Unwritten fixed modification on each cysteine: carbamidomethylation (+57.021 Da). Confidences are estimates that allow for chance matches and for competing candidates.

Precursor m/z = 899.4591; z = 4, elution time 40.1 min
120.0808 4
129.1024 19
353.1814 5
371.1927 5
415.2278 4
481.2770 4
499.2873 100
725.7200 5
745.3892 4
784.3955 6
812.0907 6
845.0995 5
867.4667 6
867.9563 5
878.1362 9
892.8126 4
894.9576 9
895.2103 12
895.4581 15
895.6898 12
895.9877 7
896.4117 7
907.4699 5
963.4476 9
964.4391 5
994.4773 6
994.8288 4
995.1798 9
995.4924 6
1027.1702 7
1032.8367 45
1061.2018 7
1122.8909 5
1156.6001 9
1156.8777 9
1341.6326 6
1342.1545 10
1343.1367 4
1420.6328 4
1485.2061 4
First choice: KTGQPMINLYTDRETGKLKGEATVSFDDPPSAK (confidence 0.60)
Observed mass: 3593.807 Da
Assignments: 499.2873 (y5), 1032.8367 (b28 3+), 129.1024 (y1-H2O), 895.4581 (y17 2+), 895.2103 (precursor-NH3 4+), 963.4476 (y9), 894.9576 (precursor-H2O 4+), 878.1362 (b24 3+), 725.7200 (b19 3+), 353.1814 (internal PPSA), 845.0995 (b23 3+), 120.0808 (immonium F), 481.2770 (y5-H2O), 415.2278 (b4), 1420.6328 (y14)

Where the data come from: Sample organism: Homo sapiens. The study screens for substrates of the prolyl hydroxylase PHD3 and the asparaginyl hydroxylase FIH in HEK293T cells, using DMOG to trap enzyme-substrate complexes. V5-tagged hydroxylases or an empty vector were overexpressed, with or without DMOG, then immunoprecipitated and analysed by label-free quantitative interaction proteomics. Experimental condition: strain: HEK293T; medium: DMEM with 10% fetal calf serum and 2 mM glutamine; method: Q Exactive, HCD, label-free. Digestion: trypsin. Fragmentation was carried out by HCD.